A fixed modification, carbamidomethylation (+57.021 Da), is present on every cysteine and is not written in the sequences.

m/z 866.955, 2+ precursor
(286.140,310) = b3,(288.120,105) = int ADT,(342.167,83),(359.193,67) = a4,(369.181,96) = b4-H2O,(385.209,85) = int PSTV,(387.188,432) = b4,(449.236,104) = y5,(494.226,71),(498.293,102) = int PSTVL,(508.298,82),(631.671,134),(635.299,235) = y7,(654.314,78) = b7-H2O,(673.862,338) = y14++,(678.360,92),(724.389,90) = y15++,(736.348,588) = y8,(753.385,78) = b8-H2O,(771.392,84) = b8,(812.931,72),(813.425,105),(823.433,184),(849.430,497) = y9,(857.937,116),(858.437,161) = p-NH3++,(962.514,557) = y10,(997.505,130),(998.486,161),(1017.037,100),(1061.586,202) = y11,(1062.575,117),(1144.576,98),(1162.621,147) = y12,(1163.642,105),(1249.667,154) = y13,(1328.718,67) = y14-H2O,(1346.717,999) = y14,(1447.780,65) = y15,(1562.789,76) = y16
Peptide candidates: {"VADTPSTVLITGESGTGK": 0.99}
Elemental formula: C73H125N19O29; Explained intensity: 78%; Cleavages seen: 11 of 17; Protein: Sigma-54 dependent DNA-binding response regulator (MXAN_3555, Q1D6H5); Organism: Myxococcus xanthus; Observed mass: 1731.895 Da; Residues whose order the peaks leave open: V1-A2, G12-E13, S14-K18

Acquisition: Organism of origin: Myxococcus xanthus DK 1622. Recorded for this sample: strain: DK1622 background; material: cells. Digestion of the proteins employed trypsin. Peptides were fragmented with HCD and the spectra were recorded on Orbitrap Exploris 480.